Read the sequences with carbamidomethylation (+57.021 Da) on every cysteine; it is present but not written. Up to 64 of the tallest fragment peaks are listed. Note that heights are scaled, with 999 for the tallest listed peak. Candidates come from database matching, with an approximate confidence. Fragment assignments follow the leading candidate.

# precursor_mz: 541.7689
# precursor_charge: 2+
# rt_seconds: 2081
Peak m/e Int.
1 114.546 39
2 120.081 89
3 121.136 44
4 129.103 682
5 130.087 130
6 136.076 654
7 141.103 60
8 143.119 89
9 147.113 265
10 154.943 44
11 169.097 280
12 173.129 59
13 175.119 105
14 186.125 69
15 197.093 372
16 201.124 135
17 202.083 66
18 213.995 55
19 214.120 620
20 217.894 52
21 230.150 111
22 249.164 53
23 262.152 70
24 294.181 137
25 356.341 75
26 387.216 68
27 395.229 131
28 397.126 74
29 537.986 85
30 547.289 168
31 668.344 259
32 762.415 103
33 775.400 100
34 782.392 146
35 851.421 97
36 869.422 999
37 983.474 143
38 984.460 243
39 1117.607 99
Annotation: y1 147.113, y2 294.181, y3 395.229, y5 668.344, y6 782.392, y7 869.422, y8 983.474, b2 214.120, y1-H2O 129.103, y1-NH3 130.087, y7-H2O 851.421, b2-NH3 197.093, a2 186.125, internal NS 202.083, Imm-F 120.081
Best candidate: VNSNSWTFK, near certain
Theoretical neutral mass: 1081.5193 Da
Precursor mass error: +3.7 ppm
Residues the ladder does not order: S5-W6

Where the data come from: The sample material stems from Homo sapiens. How were the ions fragmented? By HCD.